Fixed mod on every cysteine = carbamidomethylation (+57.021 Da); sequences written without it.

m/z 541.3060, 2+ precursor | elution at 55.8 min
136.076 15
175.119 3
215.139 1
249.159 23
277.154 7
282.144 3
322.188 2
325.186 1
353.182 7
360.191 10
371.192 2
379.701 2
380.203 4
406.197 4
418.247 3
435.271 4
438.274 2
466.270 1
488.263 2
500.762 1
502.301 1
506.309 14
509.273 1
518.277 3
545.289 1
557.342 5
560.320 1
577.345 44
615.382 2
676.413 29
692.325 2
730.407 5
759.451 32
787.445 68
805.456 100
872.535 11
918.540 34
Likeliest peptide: YLT[+27.9949]VAAIFR
Probability correct: 0.90
Calculated monoisotopic mass: 1080.5968 Da; Bonds covered: 8 of 8; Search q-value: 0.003; Observed mass: 1080.597 Da
Peaks accounted for:
m/z 136.08: immonium Y
m/z 175.12: y1
m/z 249.16: a2
m/z 277.15: b2
m/z 322.19: y2
m/z 371.19: int. T[+27.9949]VAA
m/z 406.20: b3
m/z 418.25: y3-17
m/z 435.27: y3
m/z 506.31: y4
m/z 560.32: y5-17
m/z 577.35: y5
m/z 676.41: y6
m/z 787.45: y7-18
m/z 805.46: y7
m/z 918.54: y8

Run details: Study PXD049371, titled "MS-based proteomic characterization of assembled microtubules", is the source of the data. The sample analysed here came from Bos taurus. Experimental condition: material: purified brain tubulin; treatment: none (purified tubulin). For digestion, trypsin was used. The instrument in this experiment was Q Exactive HF.